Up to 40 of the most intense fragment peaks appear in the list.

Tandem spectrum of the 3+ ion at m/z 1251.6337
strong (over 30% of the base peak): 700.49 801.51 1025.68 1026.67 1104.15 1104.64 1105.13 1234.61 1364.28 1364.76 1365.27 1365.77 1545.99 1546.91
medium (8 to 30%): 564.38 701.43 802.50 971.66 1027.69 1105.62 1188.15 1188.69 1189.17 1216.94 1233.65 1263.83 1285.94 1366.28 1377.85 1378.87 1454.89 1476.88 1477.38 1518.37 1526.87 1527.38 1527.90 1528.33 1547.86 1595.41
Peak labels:
700.49 y6
801.51 y7 +T
971.66 y9 +GL
1454.89 y14
1104.15 y22^2+
1188.15 y24^2+ +PA
1364.28 y28^2+
564.38 b3 +[iTRAQ8plex]-GAM
1025.68 b8
1377.85 b12
1545.99 b14 +PA
1526.87 b30^2+
1527.90 b14-H2O
1189.17 b23-H2O^2+
701.43 y6 isotope
802.50 y7 isotope
1026.67 b8 isotope
1378.87 b12 isotope
1546.91 b14 isotope
Rank 1: [iTRAQ8plex]-GAMPPAPVPPGTPAPPGPAAMMPDGTLGLTPPTTER at M+1
Chance of being right: 0.60
Measured neutral mass: 3751.879 Da (M+1 peak)

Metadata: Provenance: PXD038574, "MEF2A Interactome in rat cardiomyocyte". Sample from Rattus norvegicus. Sample details: strain: Sprague Dawley; material: primary neonatal cardiomyocytes; treatment: anti-Flag immunoprecipitation; medium: DMEM/F12 with 10% fetal bovine serum; mixed conditions: 3 Flag-MEF2A transfected and 3 non-transfected control IPs. The digesting enzyme was trypsin. The peptide ions were fragmented by CID; the mass spectrometer was Orbitrap Fusion. Fragment m/z values are accurate only to about 0.5.